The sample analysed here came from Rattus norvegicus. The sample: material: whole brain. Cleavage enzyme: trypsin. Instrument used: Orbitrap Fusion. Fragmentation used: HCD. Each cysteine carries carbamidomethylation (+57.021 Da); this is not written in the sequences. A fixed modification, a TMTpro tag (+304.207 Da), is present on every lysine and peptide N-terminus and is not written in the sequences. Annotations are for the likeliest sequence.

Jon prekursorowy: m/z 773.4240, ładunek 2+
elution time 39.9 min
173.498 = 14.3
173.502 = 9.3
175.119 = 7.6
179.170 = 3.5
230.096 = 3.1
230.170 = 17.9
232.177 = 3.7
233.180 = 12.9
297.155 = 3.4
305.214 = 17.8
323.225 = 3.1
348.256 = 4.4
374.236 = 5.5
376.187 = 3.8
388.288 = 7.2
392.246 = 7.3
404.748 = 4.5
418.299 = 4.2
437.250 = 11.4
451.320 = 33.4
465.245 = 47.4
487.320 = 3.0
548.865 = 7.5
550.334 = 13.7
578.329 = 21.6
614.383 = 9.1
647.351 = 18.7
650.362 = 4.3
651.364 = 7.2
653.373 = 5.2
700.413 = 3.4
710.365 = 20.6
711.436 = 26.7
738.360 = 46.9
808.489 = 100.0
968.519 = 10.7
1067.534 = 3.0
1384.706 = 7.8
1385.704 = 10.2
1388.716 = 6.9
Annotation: 451.320 (y1) | 614.383 (y2) | 711.436 (y3) | 808.489 (y4) | 404.748 (y4++) | 968.519 (y5) | 465.245 (b1) | 578.329 (b2) | 738.360 (b3) | 437.250 (a1) | 550.334 (a2) | 710.365 (a3) | 305.214 (tag ion)
Best match: CICPPYK
P(correct): 99%
Modified residues: only the fixed ones; Elemental formula: C57[13C]14H114N12[15N]4O17S2; Theoretical neutral mass: 1544.8340 Da; Precursor mass error: -0.4 ppm; Explained intensity: 66%; Cleavages seen: 6 of 6; Protein: TMEM9 domain family, member B (Tmem9b, D3ZW49); Residues: 45-51